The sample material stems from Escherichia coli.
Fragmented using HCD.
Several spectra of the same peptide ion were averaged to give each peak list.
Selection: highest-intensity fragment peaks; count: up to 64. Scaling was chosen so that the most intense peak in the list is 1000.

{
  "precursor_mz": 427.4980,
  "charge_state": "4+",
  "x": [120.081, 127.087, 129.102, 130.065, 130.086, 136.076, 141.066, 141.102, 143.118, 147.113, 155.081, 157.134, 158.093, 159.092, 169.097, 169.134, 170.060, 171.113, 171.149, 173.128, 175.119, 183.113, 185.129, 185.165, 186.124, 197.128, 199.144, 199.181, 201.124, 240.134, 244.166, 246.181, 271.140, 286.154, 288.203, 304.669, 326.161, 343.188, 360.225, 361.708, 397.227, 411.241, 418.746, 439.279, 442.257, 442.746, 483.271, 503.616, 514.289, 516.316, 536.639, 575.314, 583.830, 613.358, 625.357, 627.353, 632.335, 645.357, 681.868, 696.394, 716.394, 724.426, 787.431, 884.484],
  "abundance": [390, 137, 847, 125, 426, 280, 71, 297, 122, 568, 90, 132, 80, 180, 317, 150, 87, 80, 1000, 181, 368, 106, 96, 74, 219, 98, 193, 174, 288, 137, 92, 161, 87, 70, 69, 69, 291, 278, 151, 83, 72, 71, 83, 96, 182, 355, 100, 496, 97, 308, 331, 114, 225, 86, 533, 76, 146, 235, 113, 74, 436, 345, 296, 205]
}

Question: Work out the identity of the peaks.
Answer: 147.113 y1; 246.181 y2; 360.225 y3; 516.316 y5; 645.357 y6; 716.394 y7; 787.431 y8; 884.484 y9; 442.746 y9++; 583.830 y12++; 503.616 y14+++; 536.639 y15+++; 199.144 b2; 129.102 y1-H2O; 130.086 y1-NH3; 575.314 y12-NH3++; 171.149 a2; 127.087 PG-CO internal; 141.102 PA-CO internal; 155.081 PG internal; 169.097 PA internal; 186.124 GK internal; 240.134 PAA internal; 271.140 GVN internal; 286.154 VW internal; 343.188 WR internal; 439.279 RPGK internal; 442.257 VWR internal; 159.092 imm. W

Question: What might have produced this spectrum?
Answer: VVWRPGKPAAEGVNVK
Confidence: very high, 99%